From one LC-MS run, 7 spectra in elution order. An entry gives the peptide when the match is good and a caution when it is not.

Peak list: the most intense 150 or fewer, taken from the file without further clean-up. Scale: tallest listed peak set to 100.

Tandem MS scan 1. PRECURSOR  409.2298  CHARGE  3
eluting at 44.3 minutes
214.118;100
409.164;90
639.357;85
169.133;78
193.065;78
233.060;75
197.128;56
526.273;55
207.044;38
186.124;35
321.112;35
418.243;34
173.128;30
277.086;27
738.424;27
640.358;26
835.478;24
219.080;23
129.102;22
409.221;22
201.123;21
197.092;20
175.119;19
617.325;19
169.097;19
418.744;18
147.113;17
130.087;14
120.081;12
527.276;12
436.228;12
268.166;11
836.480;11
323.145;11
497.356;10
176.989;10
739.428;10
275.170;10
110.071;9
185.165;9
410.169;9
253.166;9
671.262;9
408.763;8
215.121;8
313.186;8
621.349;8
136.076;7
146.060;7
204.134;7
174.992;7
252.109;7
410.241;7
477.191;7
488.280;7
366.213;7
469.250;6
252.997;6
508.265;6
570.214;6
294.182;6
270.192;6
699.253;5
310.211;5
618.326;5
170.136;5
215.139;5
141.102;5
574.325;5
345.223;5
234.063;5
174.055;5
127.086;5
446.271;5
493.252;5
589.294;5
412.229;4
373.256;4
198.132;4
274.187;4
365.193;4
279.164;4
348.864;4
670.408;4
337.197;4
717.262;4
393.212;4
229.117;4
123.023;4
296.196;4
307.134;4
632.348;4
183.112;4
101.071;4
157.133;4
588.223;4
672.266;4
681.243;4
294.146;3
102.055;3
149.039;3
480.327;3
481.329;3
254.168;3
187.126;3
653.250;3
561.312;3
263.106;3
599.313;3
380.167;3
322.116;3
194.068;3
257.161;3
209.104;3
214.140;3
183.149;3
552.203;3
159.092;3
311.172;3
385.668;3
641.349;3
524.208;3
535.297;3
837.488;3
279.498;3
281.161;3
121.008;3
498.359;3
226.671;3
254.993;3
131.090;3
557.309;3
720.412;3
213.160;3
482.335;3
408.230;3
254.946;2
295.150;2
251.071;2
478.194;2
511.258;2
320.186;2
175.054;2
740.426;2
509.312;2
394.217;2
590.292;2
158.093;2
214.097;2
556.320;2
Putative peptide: unassigned

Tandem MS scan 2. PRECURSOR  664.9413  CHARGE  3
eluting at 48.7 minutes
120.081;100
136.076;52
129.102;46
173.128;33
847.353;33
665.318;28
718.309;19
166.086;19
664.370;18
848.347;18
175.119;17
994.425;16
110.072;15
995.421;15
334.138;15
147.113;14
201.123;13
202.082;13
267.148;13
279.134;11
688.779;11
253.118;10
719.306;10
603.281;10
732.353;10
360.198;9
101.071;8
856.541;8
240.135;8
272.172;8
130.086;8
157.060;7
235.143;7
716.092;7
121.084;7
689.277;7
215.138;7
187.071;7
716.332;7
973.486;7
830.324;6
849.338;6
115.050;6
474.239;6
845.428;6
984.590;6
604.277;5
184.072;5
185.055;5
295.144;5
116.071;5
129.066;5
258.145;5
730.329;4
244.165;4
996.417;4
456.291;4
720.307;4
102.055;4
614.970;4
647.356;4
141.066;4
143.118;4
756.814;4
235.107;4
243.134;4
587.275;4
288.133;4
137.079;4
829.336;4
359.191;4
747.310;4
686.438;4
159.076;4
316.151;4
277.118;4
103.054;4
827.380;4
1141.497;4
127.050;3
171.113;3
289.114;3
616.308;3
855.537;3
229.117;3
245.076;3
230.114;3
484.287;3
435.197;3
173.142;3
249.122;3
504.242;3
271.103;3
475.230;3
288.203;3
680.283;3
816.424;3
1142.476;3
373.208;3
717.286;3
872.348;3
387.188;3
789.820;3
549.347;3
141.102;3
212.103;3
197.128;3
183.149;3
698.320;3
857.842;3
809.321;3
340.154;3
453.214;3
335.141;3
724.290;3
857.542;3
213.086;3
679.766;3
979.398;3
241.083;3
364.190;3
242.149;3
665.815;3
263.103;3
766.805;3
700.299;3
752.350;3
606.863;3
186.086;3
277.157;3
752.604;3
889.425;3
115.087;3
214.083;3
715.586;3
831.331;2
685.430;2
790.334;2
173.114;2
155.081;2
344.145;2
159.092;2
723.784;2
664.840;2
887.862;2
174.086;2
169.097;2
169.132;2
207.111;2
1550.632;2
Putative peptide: unknown
Seems to contain ions of: ADFFEDENGQR/2 at m/z 664.28, with y1 175.119, b2 187.071, b3 334.138, y3 360.198, y4 474.239, y5 603.281, y6 718.309, y7 847.353, y8 994.425, y9 1141.497

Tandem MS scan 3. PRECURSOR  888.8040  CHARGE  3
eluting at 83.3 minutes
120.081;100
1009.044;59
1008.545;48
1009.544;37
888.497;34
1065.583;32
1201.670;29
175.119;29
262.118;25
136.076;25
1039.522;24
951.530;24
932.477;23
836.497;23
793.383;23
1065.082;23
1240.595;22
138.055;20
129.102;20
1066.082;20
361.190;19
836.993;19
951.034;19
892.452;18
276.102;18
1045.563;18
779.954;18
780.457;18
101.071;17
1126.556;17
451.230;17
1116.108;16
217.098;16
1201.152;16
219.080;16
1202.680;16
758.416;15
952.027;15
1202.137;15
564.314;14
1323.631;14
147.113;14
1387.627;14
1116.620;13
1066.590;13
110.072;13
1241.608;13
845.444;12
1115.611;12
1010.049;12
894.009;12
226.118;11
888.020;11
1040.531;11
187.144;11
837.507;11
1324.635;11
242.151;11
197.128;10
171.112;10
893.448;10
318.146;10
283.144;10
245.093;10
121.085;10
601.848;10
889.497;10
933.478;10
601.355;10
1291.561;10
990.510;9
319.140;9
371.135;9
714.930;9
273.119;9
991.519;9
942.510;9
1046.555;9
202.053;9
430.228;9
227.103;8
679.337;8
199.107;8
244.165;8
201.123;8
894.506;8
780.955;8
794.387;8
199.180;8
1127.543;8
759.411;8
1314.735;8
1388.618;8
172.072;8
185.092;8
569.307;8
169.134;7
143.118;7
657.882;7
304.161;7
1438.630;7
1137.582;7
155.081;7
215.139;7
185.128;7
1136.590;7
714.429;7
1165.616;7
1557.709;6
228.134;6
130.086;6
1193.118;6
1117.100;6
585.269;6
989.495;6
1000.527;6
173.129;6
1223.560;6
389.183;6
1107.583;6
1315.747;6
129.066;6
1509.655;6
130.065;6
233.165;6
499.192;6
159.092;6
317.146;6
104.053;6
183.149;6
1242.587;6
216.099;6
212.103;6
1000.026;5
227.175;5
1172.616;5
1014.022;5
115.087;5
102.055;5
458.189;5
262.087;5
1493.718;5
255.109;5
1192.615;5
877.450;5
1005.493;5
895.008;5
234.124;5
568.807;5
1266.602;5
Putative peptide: no reliable match

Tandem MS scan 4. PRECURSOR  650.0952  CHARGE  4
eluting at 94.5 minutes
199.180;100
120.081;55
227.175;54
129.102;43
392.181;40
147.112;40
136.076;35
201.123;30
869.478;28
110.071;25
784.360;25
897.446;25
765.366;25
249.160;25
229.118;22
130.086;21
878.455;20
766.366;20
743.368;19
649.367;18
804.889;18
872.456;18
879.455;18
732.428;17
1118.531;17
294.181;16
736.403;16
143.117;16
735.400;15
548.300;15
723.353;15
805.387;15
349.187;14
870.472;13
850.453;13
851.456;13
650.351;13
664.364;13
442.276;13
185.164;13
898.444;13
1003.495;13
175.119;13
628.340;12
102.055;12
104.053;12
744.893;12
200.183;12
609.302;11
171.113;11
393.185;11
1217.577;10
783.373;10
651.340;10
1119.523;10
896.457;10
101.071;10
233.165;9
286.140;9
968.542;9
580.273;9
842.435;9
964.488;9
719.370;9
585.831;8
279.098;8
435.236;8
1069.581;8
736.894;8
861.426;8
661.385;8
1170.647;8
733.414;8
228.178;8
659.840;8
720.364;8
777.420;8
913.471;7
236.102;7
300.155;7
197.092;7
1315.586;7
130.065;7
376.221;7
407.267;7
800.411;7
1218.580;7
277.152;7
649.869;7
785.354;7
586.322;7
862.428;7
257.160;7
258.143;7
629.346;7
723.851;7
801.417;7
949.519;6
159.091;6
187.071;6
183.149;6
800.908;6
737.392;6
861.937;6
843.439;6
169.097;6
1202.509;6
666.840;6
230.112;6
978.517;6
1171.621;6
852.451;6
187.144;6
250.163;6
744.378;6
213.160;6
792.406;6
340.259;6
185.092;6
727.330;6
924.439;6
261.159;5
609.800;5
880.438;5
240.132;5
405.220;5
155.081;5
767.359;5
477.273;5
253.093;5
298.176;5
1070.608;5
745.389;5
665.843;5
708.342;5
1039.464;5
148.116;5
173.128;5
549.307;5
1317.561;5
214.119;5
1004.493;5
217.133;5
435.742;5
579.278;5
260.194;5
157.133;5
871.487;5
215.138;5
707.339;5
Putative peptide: unassigned
Seems to contain ions of: LIIYDIVDMHAAADIFK/3 at m/z 650.01, with y1 147.112, b2 227.175, y2 294.181, b3 340.259, y3 407.267, y6 664.364, y7 735.400, y10 1118.531

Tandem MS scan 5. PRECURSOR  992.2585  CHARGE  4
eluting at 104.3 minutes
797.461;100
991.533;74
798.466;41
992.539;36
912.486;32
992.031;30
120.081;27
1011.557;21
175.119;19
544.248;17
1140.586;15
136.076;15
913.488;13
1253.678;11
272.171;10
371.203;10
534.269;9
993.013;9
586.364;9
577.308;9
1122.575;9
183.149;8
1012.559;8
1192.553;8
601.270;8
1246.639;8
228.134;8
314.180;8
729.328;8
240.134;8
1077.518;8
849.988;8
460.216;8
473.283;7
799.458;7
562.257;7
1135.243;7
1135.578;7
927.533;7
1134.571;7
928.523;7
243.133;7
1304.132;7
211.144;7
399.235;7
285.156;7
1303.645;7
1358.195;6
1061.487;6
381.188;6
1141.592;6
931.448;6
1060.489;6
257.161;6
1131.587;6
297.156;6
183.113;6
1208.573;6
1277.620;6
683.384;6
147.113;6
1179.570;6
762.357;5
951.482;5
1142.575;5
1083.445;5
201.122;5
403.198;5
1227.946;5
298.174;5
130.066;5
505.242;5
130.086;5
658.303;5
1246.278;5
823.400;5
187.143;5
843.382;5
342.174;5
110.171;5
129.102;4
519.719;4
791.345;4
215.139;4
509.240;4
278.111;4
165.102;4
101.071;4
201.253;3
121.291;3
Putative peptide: unassigned

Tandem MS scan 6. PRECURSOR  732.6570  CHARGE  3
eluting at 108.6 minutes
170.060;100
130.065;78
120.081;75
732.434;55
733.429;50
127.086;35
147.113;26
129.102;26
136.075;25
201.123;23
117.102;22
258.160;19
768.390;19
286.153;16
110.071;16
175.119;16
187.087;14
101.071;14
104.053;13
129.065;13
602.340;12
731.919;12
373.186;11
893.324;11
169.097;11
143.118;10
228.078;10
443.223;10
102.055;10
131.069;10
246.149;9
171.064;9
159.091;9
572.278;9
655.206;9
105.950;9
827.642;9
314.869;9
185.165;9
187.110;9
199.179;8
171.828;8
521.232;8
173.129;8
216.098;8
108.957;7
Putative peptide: unassigned

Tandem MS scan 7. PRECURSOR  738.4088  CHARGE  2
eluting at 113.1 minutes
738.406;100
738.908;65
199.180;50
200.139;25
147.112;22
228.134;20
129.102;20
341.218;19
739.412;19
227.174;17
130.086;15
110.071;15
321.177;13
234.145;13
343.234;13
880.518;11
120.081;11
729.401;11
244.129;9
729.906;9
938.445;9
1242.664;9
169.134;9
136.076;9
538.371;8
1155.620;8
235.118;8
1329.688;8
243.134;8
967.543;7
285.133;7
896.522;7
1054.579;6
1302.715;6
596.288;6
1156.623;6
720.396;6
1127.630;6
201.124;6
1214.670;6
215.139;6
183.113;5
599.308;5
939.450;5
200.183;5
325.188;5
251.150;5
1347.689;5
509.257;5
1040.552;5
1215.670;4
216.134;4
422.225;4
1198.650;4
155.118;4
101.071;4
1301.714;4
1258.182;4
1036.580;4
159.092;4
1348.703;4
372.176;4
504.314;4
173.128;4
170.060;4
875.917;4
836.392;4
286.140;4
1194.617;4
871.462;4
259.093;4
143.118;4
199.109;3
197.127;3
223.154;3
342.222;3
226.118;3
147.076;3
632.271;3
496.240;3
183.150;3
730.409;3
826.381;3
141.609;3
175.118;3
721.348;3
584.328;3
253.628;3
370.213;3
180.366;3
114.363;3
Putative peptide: KITSRAAAPVC(cam)SSK
Reliability: toss-up, 55%
Ion assignments:
y1	147.112
y2	234.145
y3	321.177
y13	1347.689
b3	343.234
b9	896.522
b11	1155.620
b12	1242.664
b13	1329.688
y1-H2O	129.102
y1-NH3	130.086
y2-H2O	216.134
a11	1127.630
a12	1214.670
prec-H2O^2+	729.401
prec^2+	738.406
prec-H2O^2+ isotope	729.906
prec-H2O^2+ 2nd isotope	730.409
prec^2+ isotope	738.908
prec^2+ 2nd isotope	739.412
b11 isotope	1156.623
a12 isotope	1215.670
y13 isotope	1348.703

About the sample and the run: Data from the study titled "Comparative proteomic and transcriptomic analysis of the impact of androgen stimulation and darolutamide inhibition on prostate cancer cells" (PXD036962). The sample under study is from Homo sapiens. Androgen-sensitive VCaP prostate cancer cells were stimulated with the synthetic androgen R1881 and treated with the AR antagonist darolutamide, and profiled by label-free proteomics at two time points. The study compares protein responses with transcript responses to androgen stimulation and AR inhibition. Recorded for this sample: strain: VCaP; material: prostate cancer cell line. Digestion protease: trypsin. Precursors were fragmented using HCD; instrument: Q Exactive Plus.